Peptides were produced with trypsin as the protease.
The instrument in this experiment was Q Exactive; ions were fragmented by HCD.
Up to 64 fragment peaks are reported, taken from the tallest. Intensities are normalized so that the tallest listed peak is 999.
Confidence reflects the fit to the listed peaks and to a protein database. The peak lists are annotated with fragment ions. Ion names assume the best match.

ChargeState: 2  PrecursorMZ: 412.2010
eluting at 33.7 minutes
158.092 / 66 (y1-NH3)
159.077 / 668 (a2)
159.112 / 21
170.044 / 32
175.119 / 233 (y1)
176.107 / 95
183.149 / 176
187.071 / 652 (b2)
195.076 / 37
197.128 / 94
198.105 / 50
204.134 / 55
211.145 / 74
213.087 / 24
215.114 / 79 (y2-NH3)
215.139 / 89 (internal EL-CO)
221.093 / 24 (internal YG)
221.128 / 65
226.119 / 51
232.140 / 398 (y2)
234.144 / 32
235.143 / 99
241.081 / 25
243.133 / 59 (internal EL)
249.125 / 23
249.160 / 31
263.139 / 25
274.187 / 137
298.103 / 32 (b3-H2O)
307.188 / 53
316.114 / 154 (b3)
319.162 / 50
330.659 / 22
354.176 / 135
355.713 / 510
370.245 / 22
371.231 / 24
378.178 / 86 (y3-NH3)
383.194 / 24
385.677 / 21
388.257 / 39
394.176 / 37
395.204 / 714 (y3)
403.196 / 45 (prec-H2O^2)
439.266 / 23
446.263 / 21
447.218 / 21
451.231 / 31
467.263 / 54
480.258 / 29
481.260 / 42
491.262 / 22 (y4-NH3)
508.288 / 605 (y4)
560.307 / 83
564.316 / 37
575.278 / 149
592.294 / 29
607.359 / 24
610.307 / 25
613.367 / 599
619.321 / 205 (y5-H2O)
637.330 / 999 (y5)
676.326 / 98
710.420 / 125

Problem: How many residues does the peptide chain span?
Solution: Residues: 7.

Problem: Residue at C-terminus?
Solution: Arginine, symbol R.

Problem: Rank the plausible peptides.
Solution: GEELYGR (confident, 99%)

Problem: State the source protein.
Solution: D-3-phosphoglycerate dehydrogenase (serA, O67741), residues 136 to 142.

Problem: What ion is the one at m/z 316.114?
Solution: The peak at m/z 316.114 comes from b3, that is, the first 3 residues (GEE), charge 1+.